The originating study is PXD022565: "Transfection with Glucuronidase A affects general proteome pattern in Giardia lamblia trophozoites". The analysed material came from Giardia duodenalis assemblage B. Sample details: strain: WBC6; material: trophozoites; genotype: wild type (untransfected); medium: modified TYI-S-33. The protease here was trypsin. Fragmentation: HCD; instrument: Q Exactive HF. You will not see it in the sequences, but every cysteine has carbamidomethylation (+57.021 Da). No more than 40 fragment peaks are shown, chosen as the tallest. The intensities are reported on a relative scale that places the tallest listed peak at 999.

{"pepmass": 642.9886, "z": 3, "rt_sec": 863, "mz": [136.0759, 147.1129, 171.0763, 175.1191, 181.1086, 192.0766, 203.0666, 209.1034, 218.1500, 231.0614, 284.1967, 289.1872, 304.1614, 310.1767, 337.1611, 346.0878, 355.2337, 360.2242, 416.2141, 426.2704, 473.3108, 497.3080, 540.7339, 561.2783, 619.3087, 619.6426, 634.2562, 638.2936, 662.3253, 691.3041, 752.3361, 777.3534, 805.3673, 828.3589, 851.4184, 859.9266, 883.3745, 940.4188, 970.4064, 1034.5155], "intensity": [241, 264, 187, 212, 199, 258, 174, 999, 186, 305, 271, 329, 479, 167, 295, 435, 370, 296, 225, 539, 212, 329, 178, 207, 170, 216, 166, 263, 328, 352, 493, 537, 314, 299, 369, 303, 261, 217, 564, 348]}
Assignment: AHQIENTVTKNESAQEK
Match confidence: 90%
Could also be: none
Mods: none
Molecular formula: C79H131N25O31
Calculated mass: 1925.9443 Da
Error: -0.2 ppm
Cleavages seen: 6 of 16
Observed mass: 1925.944 Da
Assignments:
209.1034 → b2
777.3534 → b7-NH3
851.4184 → y15-NH3++
1034.5155 → y9
805.3673 → y7
859.9266 → y15++
337.1611 → b3
147.1129 → y1
416.2141 → int NTVT
619.6426 → y16+++ iso1
561.2783 → b5-H2O
181.1086 → a2
619.3087 → y16+++
Probable co-eluting peptide: STQSMNGTSSMR (2+, m/z 643.78): y1 175.1191, y6 638.2936, y7 752.3361, y8 883.3745, y9 970.4064